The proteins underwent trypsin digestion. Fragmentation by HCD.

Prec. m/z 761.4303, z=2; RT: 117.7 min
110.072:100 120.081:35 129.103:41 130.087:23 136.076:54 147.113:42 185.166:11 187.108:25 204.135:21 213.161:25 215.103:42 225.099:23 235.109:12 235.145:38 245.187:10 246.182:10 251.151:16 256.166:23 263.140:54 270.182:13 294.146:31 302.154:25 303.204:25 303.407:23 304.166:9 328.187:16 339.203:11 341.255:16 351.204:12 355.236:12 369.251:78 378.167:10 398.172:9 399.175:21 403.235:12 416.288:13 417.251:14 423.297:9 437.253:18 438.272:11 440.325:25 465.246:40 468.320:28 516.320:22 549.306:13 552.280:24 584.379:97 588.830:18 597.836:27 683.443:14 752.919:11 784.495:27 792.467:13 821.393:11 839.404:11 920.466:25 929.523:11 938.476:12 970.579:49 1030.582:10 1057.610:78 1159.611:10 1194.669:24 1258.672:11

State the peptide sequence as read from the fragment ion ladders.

Given a precursor m/z of 761.4303 and a charge of 2+, the neutral mass equals 1520.846 Da.

In the y series, reading runs from the C-terminus and begins at water plus a proton (19.018):
y1 147.113: +128.095 = K
y2 246.182: +99.069 = V
y3 303.204: +57.022 = G
y4 416.288: +113.084 = L/I
y6 584.379: +168.091 = a gap that fits A + P (order open)
y7 683.443: +99.064 = V
y8 784.495: +101.052 = T
y9 970.579: +186.084 = W
y10 1057.610: +87.031 = S
y11 1194.669: +137.059 = H
Spacing between the final y ion and MH+: 327.18 = an unread stretch

b ions: N-terminus first, starting mass one proton (1.007):
b2 215.103: +214.096 = a gap that fits D + V (order open)
b3 328.187: +113.084 = L/I
b4 465.246: +137.059 = H
b5 552.280: +87.034 = S
b7 839.404: +287.124 = a gap that fits M + R, or T + W (order open)
b8 938.476: +99.072 = V

Combined: <214.096>LHSWTV<168.091>LGVK. These steps give only the mass of each gap. L is written for L/I.

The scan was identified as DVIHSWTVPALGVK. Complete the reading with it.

DV weighs 214.095, for the gap of 214.096.
PA weighs 168.090, for the gap of 168.091.
The whole peptide comes to 1520.835 Da, against 1520.846 measured.

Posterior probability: 99%
Labelled peaks: Imm-H at 110.072; y1-H2O at 129.103; y1-NH3 at 130.087; y1 at 147.113; internal VI-CO at 185.166; a2 at 187.108; internal VI at 213.161; b2 at 215.103; internal HS at 225.099; y2 at 246.182; internal IH at 251.151; internal LGV at 270.182; y3 at 303.204; b3 at 328.187; internal PALG at 339.203; y4 at 416.288; a4 at 437.253; internal PALGV at 438.272; b4 at 465.246; b5 at 552.280; y6 at 584.379; y11-H2O++ at 588.830; y11++ at 597.836; y7 at 683.443; prec-NH3++ at 752.919; y8 at 784.495; b7-H2O at 821.393; b7 at 839.404; b8-H2O at 920.466; b8 at 938.476; y9 at 970.579; y10 at 1057.610; y11 at 1194.669; b12-H2O at 1258.672